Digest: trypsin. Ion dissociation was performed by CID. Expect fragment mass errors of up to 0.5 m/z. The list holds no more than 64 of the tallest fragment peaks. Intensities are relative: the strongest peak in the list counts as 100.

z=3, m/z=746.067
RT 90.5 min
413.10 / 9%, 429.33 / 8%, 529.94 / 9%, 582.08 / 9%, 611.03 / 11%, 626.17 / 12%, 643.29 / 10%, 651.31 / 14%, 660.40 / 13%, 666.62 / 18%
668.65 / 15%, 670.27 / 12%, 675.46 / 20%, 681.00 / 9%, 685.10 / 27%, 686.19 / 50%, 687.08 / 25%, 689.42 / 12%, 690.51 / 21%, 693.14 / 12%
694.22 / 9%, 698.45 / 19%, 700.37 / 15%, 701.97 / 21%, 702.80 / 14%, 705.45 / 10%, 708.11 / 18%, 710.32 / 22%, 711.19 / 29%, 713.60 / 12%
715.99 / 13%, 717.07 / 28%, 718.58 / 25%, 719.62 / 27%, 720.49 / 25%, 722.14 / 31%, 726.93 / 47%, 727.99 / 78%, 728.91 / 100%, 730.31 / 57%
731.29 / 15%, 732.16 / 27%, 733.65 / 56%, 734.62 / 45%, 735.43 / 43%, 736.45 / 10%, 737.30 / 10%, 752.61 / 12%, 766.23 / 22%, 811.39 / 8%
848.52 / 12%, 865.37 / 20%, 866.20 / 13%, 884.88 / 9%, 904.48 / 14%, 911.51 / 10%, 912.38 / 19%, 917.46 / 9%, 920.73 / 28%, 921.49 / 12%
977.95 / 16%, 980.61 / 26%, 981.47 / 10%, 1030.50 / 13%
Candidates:
- GLIEPISSTFVNLVNADFTAK 90%
PTMs: none | Calculated mass: 2235.1787 Da | Residues the ladder does not order: G1-E4, P5-S7, S8-L13, N15-K21
Peaks accounted for: 686.19 b13 2+, 726.93 b14-H2O 2+, 766.23 y7, 710.32 b7, 865.37 y8, 912.38 y17 2+, 866.20 y8 M+1, 413.10 b4